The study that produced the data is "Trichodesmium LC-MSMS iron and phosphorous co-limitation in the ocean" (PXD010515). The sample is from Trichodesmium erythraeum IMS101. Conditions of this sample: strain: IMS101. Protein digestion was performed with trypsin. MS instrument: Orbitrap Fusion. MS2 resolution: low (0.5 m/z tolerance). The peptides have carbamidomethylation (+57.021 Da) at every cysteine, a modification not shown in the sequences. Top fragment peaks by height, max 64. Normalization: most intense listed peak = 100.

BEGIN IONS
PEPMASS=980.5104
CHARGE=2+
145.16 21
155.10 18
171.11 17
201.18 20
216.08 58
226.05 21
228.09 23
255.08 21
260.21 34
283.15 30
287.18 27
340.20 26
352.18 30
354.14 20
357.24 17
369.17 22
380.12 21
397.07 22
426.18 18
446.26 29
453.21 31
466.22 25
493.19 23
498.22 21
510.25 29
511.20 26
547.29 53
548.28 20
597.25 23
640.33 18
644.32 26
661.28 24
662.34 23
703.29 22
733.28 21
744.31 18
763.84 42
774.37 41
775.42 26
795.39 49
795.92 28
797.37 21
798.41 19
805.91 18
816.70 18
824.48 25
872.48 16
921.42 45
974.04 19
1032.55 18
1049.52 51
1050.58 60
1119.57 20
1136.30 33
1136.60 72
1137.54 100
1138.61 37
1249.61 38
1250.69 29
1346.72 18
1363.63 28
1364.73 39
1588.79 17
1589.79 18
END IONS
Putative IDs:
1. SGAVGPGANLSGAFLNTADLK (confidence 0.99)
Molecular formula: C85H138N24O29
Calculated mass: 1959.0062 Da
Precursor mass error: +0.0 ppm
Share of listed intensity explained: 47%
Bond coverage: 13 of 20
From protein: Pentapeptide repeat (Tery_4112, Q10XA4)
Protein's organism: Trichodesmium erythraeum
Residues the ladder does not order: S1-G2, V4-G5, P6-A8, G12-A13, A18-D19, L20-K21
Assignments:
y11: 1136.60
b3: 216.08
y5: 547.29
y10: 1049.52
y16++: 795.39
y8: 921.42
y7: 774.37
y12: 1249.61
y2: 260.21
y12 13C: 1250.69
y4: 446.26
y13: 1363.63
a4: 287.18
y7 13C: 775.42
y6-NH3: 644.32
b10: 824.48
y6: 661.28
b8: 597.25
a7: 498.22
b2: 145.16
y11-NH3: 1119.57
b5-H2O: 354.14
y5 13C: 548.28
y16 13C: 1589.79
y10-NH3: 1032.55
y13-NH3: 1346.72
y3-H2O: 357.24
y16: 1588.79